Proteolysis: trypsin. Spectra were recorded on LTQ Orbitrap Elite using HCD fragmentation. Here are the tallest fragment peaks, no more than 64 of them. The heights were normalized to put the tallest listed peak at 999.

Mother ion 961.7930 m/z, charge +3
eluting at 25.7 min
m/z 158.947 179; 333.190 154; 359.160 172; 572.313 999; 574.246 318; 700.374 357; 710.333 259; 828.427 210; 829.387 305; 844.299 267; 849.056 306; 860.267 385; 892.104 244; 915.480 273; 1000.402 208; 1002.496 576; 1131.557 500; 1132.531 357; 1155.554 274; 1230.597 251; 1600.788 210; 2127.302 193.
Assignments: 333.190 -> y3 +ASR, 572.313 -> y6 +PAA, 700.374 -> y7 +Q, 828.427 -> y8 +Q, 915.480 -> y9 +S, 1002.496 -> y10 +S, 1131.557 -> y11 +E, 1230.597 -> y12 +V, 1600.788 -> y16, 1155.554 -> y23²⁺, 359.160 -> b3 +TEQ, 574.246 -> b5 +NT
Peptide: TEQNTPSAPVEEPTTAVESSQQPAAASR - 90%
Elemental formula: C118H191N35O49 | Calculated mass: 2882.3530 Da | Precursor mass error: +1.4 ppm | Intensity explained: 61% | Backbone bonds with an ion: 11 of 27 | Precursor neutral mass: 2882.357 Da | Order not shown by the fragments: T1-Q3, N4-T5, P6-E12, P13-A16, P23-A25, A26-R28